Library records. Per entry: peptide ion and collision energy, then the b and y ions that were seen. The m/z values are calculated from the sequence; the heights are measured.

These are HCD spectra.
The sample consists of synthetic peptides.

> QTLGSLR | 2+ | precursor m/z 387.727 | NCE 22
#1 m=175.119 i=7 y1
#2 m=230.114 i=7 b2
#3 m=273.174 i=22 y5++
#4 m=288.203 i=11 y2
#5 m=323.698 i=2 y6++
#6 m=375.235 i=20 y3
#7 m=432.257 i=100 y4
#8 m=545.341 i=49 y5
#9 m=646.388 i=9 y6

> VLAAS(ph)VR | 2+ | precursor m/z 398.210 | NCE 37
#1 m=175.119 i=100 y1
#2 m=213.160 i=28 b2
#3 m=274.187 i=40 y2
#4 m=441.186 i=2 y3
#5 m=583.260 i=8 y5

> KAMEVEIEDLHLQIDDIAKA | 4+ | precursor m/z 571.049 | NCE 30
#1 m=200.139 i=43 b2
#2 m=218.150 i=57 y2
#3 m=289.187 i=37 y3
#4 m=331.180 i=12 b3
#5 m=344.670 i=5 b6++
#6 m=402.271 i=18 y4
#7 m=460.222 i=68 b4
#8 m=517.298 i=23 y5
#9 m=531.954 i=3 y14+++
#10 m=550.624 i=12 b14+++
#11 m=559.291 i=97 b5
#12 m=562.309 i=35 y10++
#13 m=618.851 i=22 y11++
#14 m=632.325 i=20 y6
#15 m=648.319 i=6 b11++
#16 m=676.364 i=48 y12++
#17 m=688.333 i=100 b6
#18 m=704.861 i=3 b12++
#19 m=718.365 i=8 y19+++
#20 m=731.380 i=2 b19+++
#21 m=740.886 i=65 y13++
#22 m=745.409 i=14 y7
#23 m=768.890 i=8 b13++
#24 m=797.428 i=42 y14++
#25 m=801.417 i=14 b7
#26 m=861.949 i=8 y15++
#27 m=873.468 i=12 y8
#28 m=986.552 i=18 y9
#29 m=1123.611 i=5 y10

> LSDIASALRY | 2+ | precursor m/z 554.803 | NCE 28
#1 m=182.081 i=8 y1
#2 m=201.123 i=53 b2
#3 m=316.150 i=91 b3
#4 m=338.182 i=9 y2
#5 m=397.232 i=1 y7++
#6 m=429.234 i=12 b4
#7 m=451.266 i=11 y3
#8 m=464.267 i=4 b9++
#9 m=498.261 i=1 y9++
#10 m=500.271 i=7 b5
#11 m=522.303 i=16 y4
#12 m=609.336 i=61 y5
#13 m=680.373 i=100 y6
#14 m=793.457 i=17 y7
#15 m=908.484 i=35 y8
#16 m=927.526 i=1 b9
#17 m=995.516 i=23 y9

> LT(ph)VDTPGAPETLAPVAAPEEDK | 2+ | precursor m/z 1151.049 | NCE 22
#1 m=610.248 i=18 b5
#2 m=617.278 i=55 y5
#3 m=688.315 i=26 y6
#4 m=759.352 i=23 y7
#5 m=835.360 i=37 b8
#6 m=846.428 i=100 y17++
#7 m=896.952 i=28 y18++
#8 m=954.465 i=7 y19++
#9 m=955.473 i=75 y9
#10 m=1026.510 i=33 y10
#11 m=1139.594 i=7 y11
#12 m=1240.642 i=12 y12
#13 m=1275.587 i=15 b12
#14 m=1346.624 i=22 b13
#15 m=1466.737 i=61 y14
#16 m=1542.745 i=7 b15
#17 m=1613.782 i=6 b16
#18 m=1684.819 i=7 b17
#19 m=1691.849 i=22 y17

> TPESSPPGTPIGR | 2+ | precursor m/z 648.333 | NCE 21
#1 m=175.119 i=1 y1
#2 m=199.108 i=10 b2
#3 m=232.140 i=4 y2
#4 m=328.150 i=14 b3
#5 m=397.730 i=25 y8++
#6 m=415.182 i=15 b4
#7 m=441.246 i=3 y9++
#8 m=442.277 i=15 y4
#9 m=502.214 i=65 b5
#10 m=543.325 i=2 y5
#11 m=549.283 i=7 y11++
#12 m=597.809 i=27 y12++
#13 m=599.267 i=3 b6
#14 m=600.346 i=2 y6
#15 m=697.399 i=14 y7
#16 m=794.452 i=100 y8
#17 m=854.389 i=5 b9
#18 m=881.484 i=16 y9
#19 m=968.516 i=13 y10
#20 m=1064.526 i=1 b11
#21 m=1097.559 i=7 y11

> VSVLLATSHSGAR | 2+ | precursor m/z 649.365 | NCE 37
#1 m=175.119 i=19 y1
#2 m=187.108 i=23 b2
#3 m=286.176 i=17 b3
#4 m=358.178 i=7 y7++
#5 m=390.210 i=17 y4
#6 m=393.696 i=7 y8++
#7 m=399.260 i=7 b4
#8 m=450.238 i=7 y9++
#9 m=506.780 i=4 y10++
#10 m=527.268 i=14 y5
#11 m=614.300 i=30 y6
#12 m=715.348 i=49 y7
#13 m=786.385 i=95 y8
#14 m=899.469 i=100 y9
#15 m=1012.553 i=45 y10

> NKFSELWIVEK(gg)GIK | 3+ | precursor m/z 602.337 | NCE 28
#1 m=147.113 i=10 y1
#2 m=243.145 i=2 b2
#3 m=260.197 i=1 y2
#4 m=317.218 i=11 y3
#5 m=344.703 i=1 y5++
#6 m=390.214 i=4 b3
#7 m=394.237 i=16 y6++
#8 m=450.779 i=10 y7++
#9 m=453.229 i=12 b7++
#10 m=477.246 i=2 b4
#11 m=509.771 i=7 b8++
#12 m=543.819 i=6 y8++
#13 m=559.356 i=17 y4
#14 m=606.288 i=8 b5
#15 m=688.399 i=46 y5
#16 m=708.398 i=2 y11++
#17 m=719.372 i=47 b6
#18 m=744.896 i=1 b11++
#19 m=773.407 i=2 b12++
#20 m=787.467 i=100 y6
#21 m=829.949 i=2 b13++
#22 m=845.980 i=7 y13++
#23 m=900.551 i=34 y7
#24 m=905.452 i=68 b7
#25 m=1018.536 i=18 b8
#26 m=1086.631 i=4 y8
#27 m=1117.604 i=2 b9

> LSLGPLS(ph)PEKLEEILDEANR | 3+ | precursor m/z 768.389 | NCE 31
#1 m=175.119 i=15 y1
#2 m=201.123 i=31 b2
#3 m=360.199 i=12 y3
#4 m=489.242 i=40 y4
#5 m=604.269 i=100 y5
#6 m=665.354 i=13 y11++
#7 m=717.353 i=90 y6
#8 m=830.437 i=38 y7
#9 m=959.479 i=32 y8
#10 m=966.969 i=19 y16++
#11 m=995.480 i=37 y17++
#12 m=1052.022 i=20 y18++
#13 m=1088.522 i=23 y9
#14 m=1095.538 i=16 y19++
#15 m=1201.606 i=14 y10

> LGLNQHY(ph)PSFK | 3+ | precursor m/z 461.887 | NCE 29
#1 m=147.113 i=11 y1
#2 m=171.113 i=11 b2
#3 m=294.181 i=6 y2
#4 m=381.213 i=2 y3
#5 m=429.681 i=3 y6++
#6 m=478.266 i=15 y4
#7 m=493.710 i=2 y7++
#8 m=550.732 i=22 y8++
#9 m=607.274 i=18 y9++
#10 m=635.784 i=100 y10++
#11 m=721.296 i=10 y5
#12 m=858.355 i=10 y6
#13 m=1100.456 i=2 y8